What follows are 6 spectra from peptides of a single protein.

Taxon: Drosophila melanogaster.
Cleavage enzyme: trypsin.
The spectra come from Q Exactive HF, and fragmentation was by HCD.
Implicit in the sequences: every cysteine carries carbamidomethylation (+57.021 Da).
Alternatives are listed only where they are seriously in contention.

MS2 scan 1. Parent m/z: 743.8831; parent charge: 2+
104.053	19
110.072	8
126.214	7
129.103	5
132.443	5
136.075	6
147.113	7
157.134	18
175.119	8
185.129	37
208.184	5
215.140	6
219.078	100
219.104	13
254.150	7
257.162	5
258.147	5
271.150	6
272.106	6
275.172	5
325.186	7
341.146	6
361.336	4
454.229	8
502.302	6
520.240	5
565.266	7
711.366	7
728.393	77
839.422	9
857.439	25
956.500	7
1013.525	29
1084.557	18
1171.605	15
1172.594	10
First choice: LAMSAGVEPENIQK (high, 99%)
Matched peaks:
  728.39 y6
  185.13 b2
  1013.53 y9
  857.44 y7
  104.05 immonium M
  1084.56 y10
  157.13 a2
  1171.61 y11
  839.42 y7-H2O
  454.23 int. PENI
  711.37 y6-NH3
  956.50 y8
  147.11 y1
  341.15 int. PEN
  502.30 y4
  275.17 y2
  257.16 y2-H2O
  258.15 y2-NH3
  129.10 y1-H2O

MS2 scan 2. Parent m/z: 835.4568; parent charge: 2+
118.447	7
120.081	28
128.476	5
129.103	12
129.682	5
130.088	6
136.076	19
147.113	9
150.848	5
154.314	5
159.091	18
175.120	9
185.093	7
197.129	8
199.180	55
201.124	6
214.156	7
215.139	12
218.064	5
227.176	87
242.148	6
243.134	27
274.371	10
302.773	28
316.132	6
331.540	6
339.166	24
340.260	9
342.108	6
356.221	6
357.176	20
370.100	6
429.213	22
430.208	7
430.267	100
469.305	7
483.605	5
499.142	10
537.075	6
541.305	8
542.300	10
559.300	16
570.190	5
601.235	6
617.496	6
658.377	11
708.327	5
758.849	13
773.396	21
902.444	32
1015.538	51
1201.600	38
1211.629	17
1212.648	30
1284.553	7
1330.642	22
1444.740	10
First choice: ILIEWLEDVEPSVK (high, 99%)
Matched peaks:
  430.27 y4
  227.18 b2
  199.18 a2
  1015.54 y9
  1201.60 y10
  902.44 y8
  243.13 int. IE
  429.21 int. IEW
  1330.64 y11
  773.40 y7
  159.09 immonium W
  559.30 y5
  215.14 int. IE-CO
  129.10 y1-H2O
  658.38 y6
  542.30 int. LIEW
  340.26 b3
  147.11 y1
  541.31 y5-H2O
  185.09 int. PS
  469.31 b4
  316.13 int. EW
  356.22 int. LIE
  130.09 y1-NH3

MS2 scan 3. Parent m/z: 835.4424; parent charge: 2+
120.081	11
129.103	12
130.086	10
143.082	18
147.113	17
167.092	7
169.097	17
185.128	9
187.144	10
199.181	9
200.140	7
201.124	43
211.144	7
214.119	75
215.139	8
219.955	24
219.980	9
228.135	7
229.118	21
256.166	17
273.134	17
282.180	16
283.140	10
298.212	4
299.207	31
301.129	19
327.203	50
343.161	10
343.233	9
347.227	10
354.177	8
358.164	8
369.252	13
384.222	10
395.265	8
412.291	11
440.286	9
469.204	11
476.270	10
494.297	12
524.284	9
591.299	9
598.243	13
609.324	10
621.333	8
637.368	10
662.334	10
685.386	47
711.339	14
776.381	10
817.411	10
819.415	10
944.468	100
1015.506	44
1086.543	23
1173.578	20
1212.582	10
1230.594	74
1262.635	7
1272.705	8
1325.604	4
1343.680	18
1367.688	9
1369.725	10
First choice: AAALLGSAAPANADEISK (high, 99%)
Matched peaks:
  944.47 y9
  214.12 b3
  1230.59 y13
  327.20 b4
  1015.51 y10
  201.12 int. IS
  299.21 a4
  1086.54 y11
  1173.58 y12
  143.08 b2
  1343.68 y14
  256.17 int. AAL
  169.10 int. AP
  147.11 y1
  369.25 int. AALL
  598.24 int. PANADE
  129.10 y1-H2O
  412.29 a5
  469.20 int. PANAD
  476.27 y4
  1212.58 y13-H2O
  347.23 y3
  283.14 int. PAN
  637.37 b8-H2O
  776.38 y7
  130.09 y1-NH3
  662.33 y6
  185.13 int. AL
  440.29 b5
  591.30 y5
  358.16 int. DEI
  354.18 int. APAN
  298.21 int. ALL

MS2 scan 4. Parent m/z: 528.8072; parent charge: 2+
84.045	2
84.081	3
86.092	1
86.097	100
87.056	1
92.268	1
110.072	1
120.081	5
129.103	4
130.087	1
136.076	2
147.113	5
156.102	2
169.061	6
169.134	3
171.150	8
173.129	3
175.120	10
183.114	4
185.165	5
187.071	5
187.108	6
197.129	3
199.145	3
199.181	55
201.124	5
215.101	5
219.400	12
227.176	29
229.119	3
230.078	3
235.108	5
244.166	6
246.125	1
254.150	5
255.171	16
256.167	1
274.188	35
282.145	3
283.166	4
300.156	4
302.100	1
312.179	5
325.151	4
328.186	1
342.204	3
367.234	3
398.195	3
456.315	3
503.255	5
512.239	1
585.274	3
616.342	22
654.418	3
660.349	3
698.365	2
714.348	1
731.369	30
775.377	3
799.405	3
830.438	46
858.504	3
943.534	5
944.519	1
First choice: LLVDLNDVR (high, 99%)
Matched peaks:
  86.10 immonium L/I
  199.18 a2
  830.44 y7
  274.19 y2
  731.37 y6
  227.18 b2
  616.34 y5
  175.12 y1
  187.11 int. VD-CO
  503.26 y4
  201.12 int. DL-CO
  215.10 int. VD
  229.12 int. DL
  230.08 int. ND
  328.19 int. LVD
  714.35 y6-NH3
  87.06 immonium N

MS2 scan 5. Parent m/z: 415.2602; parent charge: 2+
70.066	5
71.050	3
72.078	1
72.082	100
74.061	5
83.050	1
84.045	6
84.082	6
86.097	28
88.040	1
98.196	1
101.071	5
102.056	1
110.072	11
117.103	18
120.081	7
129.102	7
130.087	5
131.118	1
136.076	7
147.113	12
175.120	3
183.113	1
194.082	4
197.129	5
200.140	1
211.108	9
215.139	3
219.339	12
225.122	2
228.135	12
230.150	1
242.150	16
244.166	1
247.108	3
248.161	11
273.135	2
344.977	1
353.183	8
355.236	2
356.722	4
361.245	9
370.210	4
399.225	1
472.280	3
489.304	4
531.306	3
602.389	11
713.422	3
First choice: VQLQITK (high, 99%)
Matched peaks:
  72.08 immonium V
  86.10 immonium L/I
  242.15 int. QL
  228.14 b2
  147.11 y1
  248.16 y2
  602.39 y5
  361.25 y3
  211.11 b2-NH3
  129.10 y1-H2O
  84.08 immonium K-NH3
  84.05 immonium Q-NH3
  130.09 y1-NH3
  101.07 immonium Q
  74.06 immonium T
  197.13 int. IT-H2O
  356.72 y6-H2O++
  370.21 int. QLQ
  489.30 y4
  713.42 y6-NH3
  472.28 y4-NH3
  215.14 int. IT
  355.24 int. LQI
  230.15 y2-H2O
  200.14 a2

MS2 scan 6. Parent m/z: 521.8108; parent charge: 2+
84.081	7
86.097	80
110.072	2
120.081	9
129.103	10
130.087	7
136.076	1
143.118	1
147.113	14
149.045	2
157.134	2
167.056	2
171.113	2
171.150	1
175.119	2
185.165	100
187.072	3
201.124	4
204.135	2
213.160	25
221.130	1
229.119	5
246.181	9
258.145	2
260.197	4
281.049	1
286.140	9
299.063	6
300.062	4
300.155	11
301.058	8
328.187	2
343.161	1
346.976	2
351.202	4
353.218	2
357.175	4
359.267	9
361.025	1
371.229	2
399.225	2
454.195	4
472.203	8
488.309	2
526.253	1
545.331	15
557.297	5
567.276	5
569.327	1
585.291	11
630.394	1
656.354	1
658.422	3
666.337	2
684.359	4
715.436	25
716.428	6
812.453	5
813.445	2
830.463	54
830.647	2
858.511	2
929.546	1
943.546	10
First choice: VLDGLGELVK (high, 99%)
Matched peaks:
  185.17 a2
  86.10 immonium L/I
  830.46 y8
  213.16 b2
  715.44 y7
  545.33 y5
  147.11 y1
  300.16 int. LGE
  943.55 y9
  129.10 y1-H2O
  286.14 int. LDG
  359.27 y3
  246.18 y2
  130.09 y1-NH3
  84.08 immonium K-NH3
  812.45 y8-H2O
  229.12 int. LD
  201.12 int. LD-CO
  684.36 b7
  357.18 int. GLGE
  187.07 int. GE
  171.11 int. GL
  328.19 b3
  488.31 y4
  399.23 int. LDGL
  143.12 int. GL-CO
  343.16 int. DGLG

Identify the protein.
Muscle-specific protein 300 kDa (Msp300, M9MRD1).